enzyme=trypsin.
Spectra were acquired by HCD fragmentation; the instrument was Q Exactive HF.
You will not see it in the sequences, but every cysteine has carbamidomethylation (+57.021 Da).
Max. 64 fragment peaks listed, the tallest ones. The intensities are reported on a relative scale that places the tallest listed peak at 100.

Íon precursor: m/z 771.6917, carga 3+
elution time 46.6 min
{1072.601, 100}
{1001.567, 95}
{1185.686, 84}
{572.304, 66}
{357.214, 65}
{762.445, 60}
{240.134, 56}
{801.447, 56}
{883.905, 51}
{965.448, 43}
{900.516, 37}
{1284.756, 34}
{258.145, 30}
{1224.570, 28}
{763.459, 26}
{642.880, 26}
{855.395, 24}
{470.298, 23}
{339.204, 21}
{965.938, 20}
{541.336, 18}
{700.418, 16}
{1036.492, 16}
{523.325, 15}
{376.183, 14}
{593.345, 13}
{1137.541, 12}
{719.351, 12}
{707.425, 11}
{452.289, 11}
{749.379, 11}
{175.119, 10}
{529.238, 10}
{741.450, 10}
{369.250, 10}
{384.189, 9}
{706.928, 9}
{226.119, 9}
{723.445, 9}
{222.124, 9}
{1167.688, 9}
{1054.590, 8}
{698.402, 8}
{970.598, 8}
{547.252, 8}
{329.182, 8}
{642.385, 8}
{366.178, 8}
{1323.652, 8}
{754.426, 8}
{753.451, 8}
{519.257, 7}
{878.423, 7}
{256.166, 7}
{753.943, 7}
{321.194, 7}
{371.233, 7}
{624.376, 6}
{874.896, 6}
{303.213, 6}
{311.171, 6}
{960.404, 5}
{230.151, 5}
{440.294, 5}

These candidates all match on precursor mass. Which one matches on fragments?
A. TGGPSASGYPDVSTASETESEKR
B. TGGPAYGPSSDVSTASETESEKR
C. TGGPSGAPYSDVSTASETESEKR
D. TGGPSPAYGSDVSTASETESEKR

Option B: TGGPAYGPSSDVSTASETESEKR. Counting the matched b and y ions gives 9 for A, 13 for B, 9 for C and 9 for D.

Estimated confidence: confident
Assigned peaks: {"175.12": "y1", "303.21": "y2", "749.38": "y6", "878.42": "y7", "965.45": "y8", "1036.49": "y9", "1137.54": "y10", "1224.57": "y11", "1323.65": "y12", "855.40": "y16^2+", "883.91": "y17^2+", "384.19": "b5", "547.25": "b6", "874.90": "y17-18^2+", "366.18": "b5-18", "529.24": "b6-18", "519.26": "a6"}